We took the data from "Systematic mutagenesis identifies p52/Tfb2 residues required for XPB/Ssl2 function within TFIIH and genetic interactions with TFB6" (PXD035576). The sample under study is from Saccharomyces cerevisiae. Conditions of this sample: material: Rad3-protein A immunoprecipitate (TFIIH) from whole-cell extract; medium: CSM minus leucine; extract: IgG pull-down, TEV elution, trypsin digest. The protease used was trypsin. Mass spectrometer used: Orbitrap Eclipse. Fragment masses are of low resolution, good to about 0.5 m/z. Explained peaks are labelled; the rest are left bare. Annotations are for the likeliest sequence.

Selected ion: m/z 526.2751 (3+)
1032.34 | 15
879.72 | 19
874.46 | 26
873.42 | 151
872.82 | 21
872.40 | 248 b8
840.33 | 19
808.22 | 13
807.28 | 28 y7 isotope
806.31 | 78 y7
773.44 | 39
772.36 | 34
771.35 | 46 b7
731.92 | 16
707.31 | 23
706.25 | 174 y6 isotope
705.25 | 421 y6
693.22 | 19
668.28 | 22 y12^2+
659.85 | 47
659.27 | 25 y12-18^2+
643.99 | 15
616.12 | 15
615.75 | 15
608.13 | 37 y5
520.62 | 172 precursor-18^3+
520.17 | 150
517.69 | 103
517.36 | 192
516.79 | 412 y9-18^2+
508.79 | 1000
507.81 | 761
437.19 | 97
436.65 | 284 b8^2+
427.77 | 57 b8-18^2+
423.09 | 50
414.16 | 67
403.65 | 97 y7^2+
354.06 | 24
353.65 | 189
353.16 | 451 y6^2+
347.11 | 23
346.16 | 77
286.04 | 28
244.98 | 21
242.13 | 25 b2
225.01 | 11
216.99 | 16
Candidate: LKDAVPFTPFNGDR [99%]
Modifications: none
Chemical formula: C72H109N19O21
Precursor error: -0.7 ppm
Explained intensity: 44%
Bonds covered: 4 of 13
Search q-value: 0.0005
Protein match: RNA polymerase II transcription factor B subunit 3 (TFB3, Q03290)
Position in protein: 251-264
Organism: Saccharomyces cerevisiae
Precursor neutral mass: 1575.803 Da